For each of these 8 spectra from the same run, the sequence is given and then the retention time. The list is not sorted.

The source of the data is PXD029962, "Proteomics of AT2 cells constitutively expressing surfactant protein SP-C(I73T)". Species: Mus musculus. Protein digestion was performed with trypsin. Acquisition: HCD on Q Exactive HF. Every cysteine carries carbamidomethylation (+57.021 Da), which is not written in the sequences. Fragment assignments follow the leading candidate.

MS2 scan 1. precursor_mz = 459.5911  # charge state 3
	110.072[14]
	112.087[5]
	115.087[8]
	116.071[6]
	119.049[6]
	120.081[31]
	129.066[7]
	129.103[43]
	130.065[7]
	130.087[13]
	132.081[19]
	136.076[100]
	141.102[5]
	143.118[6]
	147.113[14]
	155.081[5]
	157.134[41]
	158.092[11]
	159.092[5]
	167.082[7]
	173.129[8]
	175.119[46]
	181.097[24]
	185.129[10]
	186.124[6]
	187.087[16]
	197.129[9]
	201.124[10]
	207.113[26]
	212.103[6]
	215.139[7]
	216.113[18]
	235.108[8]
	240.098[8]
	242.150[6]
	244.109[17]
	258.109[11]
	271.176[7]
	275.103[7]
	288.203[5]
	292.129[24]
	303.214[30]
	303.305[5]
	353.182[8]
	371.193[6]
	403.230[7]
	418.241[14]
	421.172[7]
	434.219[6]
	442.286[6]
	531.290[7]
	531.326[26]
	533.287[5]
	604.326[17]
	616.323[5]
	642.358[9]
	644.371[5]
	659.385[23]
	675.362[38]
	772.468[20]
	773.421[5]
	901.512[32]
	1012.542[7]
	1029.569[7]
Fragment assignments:
y1 +K	147.11
y2 +R	303.21
y3 +D	418.24
y4 +I	531.33
y5 +Q	659.39
y6 +L	772.47
y7 +E	901.51
y8 +Q	1029.57
b2 +LA	185.13
y1-18	129.10
y1-17	130.09
y5-17	642.36
y8-17	1012.54
a2	157.13
int(QEL-18)	353.18
int(QEL)	371.19
int(YQE)	421.17
R-17 immonium	112.09
Y immonium	136.08
Leading candidate: LAYQELQIDRK
Probability: 99%
RT: 56.6 min

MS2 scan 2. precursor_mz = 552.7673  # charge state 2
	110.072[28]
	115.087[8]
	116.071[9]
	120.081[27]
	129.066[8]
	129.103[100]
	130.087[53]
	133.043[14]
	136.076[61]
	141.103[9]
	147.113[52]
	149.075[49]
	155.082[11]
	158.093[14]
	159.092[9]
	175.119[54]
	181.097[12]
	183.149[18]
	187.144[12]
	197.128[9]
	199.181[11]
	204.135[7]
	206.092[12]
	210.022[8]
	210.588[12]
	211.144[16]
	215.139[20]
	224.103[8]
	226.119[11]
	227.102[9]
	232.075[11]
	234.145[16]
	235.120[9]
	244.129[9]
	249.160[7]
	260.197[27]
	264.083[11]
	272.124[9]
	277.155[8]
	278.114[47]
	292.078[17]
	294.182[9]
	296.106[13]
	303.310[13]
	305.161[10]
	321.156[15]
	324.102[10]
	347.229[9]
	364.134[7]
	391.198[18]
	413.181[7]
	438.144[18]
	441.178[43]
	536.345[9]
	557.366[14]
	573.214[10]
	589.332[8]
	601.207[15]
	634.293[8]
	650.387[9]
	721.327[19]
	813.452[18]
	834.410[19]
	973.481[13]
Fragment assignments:
y1 +K	147.11
y2 +I	260.20
y4 +YL	536.35
y5 +N	650.39
y6 +Y	813.45
y7 +C	973.48
b2 +MC	292.08
y1-18	129.10
y1-17	130.09
a2	264.08
int(NYL)	391.20
int(CYN)	438.14
int(YNY)	441.18
int(CYNY)	601.21
C(cam) immonium	133.04
Y immonium	136.08
Leading candidate: MCYNYLIK
Probability: 99%
RT: 75.3 min

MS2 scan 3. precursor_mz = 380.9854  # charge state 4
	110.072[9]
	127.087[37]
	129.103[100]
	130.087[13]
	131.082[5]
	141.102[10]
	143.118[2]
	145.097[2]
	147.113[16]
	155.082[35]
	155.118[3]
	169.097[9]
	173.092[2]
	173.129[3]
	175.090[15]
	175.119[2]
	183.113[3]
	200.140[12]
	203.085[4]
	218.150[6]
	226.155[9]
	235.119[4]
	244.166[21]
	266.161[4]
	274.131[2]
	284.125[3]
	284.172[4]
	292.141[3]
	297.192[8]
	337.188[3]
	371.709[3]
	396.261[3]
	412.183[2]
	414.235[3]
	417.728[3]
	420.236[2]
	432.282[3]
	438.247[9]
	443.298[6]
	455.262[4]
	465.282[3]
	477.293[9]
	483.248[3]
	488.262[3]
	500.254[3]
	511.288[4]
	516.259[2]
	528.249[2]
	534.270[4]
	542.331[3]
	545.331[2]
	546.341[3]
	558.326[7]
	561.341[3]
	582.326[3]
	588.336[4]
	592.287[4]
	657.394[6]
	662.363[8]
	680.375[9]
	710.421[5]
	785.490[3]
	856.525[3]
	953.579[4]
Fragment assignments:
y1 +K	147.11
y2 +P	244.17
y4 +AK	443.30
y5 +D	558.33
y6 +V	657.39
y7 +K	785.49
y8 +A	856.53
y9 +P	953.58
y9^2+	477.29
y11^2+ +PA	561.34
y1-18	129.10
y1-17	130.09
y2-18	226.16
b2-18	183.11
a2	173.13
Leading candidate: LSAKPAPAKVDAKPK
Probability: 99%
RT: 11.2 min

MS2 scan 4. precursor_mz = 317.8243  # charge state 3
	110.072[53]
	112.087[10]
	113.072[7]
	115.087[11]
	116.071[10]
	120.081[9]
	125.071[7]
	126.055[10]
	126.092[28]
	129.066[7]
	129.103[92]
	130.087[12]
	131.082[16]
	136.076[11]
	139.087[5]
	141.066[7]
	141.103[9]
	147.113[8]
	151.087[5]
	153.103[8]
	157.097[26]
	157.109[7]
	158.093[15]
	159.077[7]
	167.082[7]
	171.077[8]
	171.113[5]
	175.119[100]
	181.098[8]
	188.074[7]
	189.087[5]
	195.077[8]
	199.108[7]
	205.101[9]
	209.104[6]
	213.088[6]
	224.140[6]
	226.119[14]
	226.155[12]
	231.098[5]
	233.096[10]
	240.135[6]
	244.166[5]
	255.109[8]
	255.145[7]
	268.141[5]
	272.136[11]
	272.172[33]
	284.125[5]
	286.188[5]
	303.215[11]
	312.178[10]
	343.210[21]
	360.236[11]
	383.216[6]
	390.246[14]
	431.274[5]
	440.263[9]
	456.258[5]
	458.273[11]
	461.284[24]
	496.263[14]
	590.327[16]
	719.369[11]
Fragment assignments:
y1 +R	175.12
y2 +K	303.22
y3 +S	390.25
y4 +A	461.28
y5 +E	590.33
y6 +E	719.37
b2 +TM	233.10
y1-18	157.11
y1-17	158.09
y2-17	286.19
a2	205.10
R-17 immonium	112.09
Leading candidate: TMEEASKR
Probability: 99%
RT: 6.5 min

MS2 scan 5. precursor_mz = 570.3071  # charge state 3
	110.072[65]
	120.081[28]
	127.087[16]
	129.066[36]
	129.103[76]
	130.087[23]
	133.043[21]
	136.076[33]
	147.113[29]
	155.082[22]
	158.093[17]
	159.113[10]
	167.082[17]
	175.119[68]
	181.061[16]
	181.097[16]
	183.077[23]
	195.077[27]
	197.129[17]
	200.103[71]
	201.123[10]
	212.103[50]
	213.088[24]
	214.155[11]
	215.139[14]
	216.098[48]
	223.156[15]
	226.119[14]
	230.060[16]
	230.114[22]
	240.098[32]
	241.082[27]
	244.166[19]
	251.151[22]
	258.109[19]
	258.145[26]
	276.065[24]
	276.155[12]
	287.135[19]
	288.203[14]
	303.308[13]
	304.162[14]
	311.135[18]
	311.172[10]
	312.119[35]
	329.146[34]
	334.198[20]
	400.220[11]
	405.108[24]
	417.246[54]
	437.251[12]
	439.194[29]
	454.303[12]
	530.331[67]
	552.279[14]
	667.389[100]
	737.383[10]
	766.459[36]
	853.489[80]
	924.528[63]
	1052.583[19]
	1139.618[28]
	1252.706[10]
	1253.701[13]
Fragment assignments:
y1 +R	175.12
y2 +E	304.16
y3 +L	417.25
y4 +L	530.33
y5 +H	667.39
y5^2+	334.20
y6 +V	766.46
y7 +S	853.49
y8 +A	924.53
y9 +Q	1052.58
y10 +S	1139.62
y11 +L	1252.71
b2 +QE	258.11
b3 +A	329.15
y1-17	158.09
y2-17	287.14
y3-17	400.22
b2-18	240.10
b2-17	241.08
b3-18	311.14
b3-17	312.12
b4-18	439.19
b5-18	552.28
a2	230.11
int(AQ)	200.10
int(LS)	201.12
int(SQ)	216.10
int(HL-28)	223.16
int(HL)	251.15
int(ASV)	258.15
int(SVHL)	437.25
H immonium	110.07
y11 isotope	1253.70
Leading candidate: QEAQLSQASVHLLER
Probability: 99%
RT: 71.9 min

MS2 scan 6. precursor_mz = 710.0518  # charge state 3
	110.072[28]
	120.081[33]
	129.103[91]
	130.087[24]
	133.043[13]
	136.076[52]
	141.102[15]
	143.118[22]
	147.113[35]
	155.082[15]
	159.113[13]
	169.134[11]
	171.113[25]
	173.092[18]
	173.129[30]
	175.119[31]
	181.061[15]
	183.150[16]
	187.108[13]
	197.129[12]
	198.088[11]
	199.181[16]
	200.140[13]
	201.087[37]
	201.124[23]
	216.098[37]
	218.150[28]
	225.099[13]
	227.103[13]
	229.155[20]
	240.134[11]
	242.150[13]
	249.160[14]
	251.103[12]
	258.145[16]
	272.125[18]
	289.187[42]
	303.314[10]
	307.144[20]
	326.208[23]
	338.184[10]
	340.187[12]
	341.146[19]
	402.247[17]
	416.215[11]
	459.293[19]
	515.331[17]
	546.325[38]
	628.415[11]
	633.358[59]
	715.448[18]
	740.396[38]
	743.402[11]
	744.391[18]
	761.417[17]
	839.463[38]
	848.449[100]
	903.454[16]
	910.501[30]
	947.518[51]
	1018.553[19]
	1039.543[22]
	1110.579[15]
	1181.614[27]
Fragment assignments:
y1 +K	147.11
y2 +A	218.15
y3 +A	289.19
y5 +GL	459.29
y6 +S	546.33
y7 +S	633.36
y8 +Q	761.42
y9 +S	848.45
y10 +V	947.52
y11 +A	1018.55
b7	740.40
b8 +V	839.46
b9 +A	910.50
b10 +E	1039.54
b11 +A	1110.58
b12 +A	1181.61
y1-18	129.10
y1-17	130.09
y2-18	200.14
y2-17	201.12
y8-18	743.40
y8-17	744.39
y9-17^2+	416.22
int(VA-28)	143.12
int(GP)	155.08
int(VS-28)	159.11
int(VA)	171.11
int(AE-28)	173.09
int(VS)	187.11
int(SQ-18)	198.09
int(AE)	201.09
int(SQ)	216.10
int(AVS-18)	240.13
int(AAV)	242.15
int(AVS)	258.15
int(AEA)	272.13
int(PLE)	340.19
Leading candidate: KSQGPLEVAEAAVSQSSGLAAK
Probability: 99%
RT: 104.4 min

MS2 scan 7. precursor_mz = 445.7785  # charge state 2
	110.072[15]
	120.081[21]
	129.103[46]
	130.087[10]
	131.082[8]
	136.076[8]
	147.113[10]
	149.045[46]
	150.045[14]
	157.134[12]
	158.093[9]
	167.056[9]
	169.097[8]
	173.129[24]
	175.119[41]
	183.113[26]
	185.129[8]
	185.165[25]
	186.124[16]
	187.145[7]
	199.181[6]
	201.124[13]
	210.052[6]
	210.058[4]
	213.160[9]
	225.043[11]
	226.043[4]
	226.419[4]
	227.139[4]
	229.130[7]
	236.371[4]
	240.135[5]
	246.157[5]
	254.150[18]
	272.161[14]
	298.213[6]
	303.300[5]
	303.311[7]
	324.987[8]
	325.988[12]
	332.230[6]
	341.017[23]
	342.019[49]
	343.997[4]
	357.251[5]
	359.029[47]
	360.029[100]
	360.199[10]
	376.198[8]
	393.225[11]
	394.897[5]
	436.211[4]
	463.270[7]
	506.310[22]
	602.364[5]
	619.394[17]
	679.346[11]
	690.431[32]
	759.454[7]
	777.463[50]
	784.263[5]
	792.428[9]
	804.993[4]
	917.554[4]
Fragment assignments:
y1 +R	175.12
y2 +A	246.16
y3 +F	393.23
y4 +I	506.31
y5 +L	619.39
y6 +A	690.43
y7 +S	777.46
b2 +IS	201.12
b3 +A	272.16
y1-17	158.09
y2-17	229.13
y3-17	376.20
y5-17	602.36
y7-18	759.45
b2-18	183.11
b3-18	254.15
a2	173.13
int(ALI)	298.21
F immonium	120.08
Leading candidate: ISALIFAR
Probability: 99%
RT: 91.6 min

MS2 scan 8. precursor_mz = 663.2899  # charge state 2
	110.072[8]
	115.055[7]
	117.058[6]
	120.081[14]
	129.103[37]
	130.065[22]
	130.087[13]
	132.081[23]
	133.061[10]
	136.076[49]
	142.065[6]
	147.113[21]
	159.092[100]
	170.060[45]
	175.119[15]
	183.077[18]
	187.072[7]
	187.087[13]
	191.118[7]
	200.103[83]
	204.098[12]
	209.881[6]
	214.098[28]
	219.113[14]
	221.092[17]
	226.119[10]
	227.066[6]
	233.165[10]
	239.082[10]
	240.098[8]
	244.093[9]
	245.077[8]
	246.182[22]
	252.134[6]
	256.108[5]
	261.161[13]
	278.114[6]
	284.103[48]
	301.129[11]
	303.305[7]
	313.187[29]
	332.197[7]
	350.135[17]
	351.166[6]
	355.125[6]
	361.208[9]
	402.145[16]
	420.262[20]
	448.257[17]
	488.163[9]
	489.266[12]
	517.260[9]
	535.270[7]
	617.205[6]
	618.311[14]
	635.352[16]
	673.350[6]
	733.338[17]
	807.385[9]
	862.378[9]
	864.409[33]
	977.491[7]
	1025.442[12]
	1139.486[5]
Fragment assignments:
y1 +K	147.11
y2 +V	246.18
y3 +D	361.21
y4 +Q	489.27
y5 +E	618.31
y6 +D	733.34
y7 +E	862.38
y8 +Y	1025.44
y9 +N	1139.49
b2 +WN	301.13
y1-18	129.10
y1-17	130.09
b2-17	284.10
int(DEQD)	488.16
Y immonium	136.08
W immonium	159.09
Leading candidate: WNYEDEQDVK
Probability: 99%
RT: 40.4 min